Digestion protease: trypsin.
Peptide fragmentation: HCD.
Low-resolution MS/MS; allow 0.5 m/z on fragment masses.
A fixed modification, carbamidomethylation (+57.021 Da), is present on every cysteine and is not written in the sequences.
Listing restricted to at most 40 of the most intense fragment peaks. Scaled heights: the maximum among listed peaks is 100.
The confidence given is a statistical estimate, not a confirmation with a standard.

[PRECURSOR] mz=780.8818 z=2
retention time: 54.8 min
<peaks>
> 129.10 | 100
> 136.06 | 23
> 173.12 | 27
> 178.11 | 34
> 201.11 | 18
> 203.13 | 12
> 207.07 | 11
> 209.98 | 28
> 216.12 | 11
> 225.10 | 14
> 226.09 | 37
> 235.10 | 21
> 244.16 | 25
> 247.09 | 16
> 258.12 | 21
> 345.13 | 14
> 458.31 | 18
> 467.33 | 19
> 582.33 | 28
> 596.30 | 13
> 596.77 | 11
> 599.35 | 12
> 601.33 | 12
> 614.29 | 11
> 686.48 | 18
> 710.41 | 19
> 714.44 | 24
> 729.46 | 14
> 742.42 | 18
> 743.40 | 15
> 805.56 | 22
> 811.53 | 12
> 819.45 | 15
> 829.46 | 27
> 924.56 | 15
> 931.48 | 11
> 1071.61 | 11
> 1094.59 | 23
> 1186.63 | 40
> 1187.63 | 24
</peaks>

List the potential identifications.
LSQEFHSLEDKLD
Posterior probability: 99%

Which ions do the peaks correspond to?
173.12 [a2]; 201.11 [b2]; 247.09 [y2]; 458.31 [b4]; 601.33 [y5-H2O]; 742.42 [b6]; 811.53 [b7-H2O]; 819.45 [y7]; 829.46 [b7]; 924.56 [b8-H2O]; 1071.61 [b9]; 1186.63 [b10]; 1187.63 [b10 isotope]

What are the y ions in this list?
y2 and y7.

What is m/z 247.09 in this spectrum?
The ion y2 gives the peak at m/z 247.09; it corresponds to the last 2 residues (LD), charge 1+.

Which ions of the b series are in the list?
b2, b4, b6, b7, b9 and b10.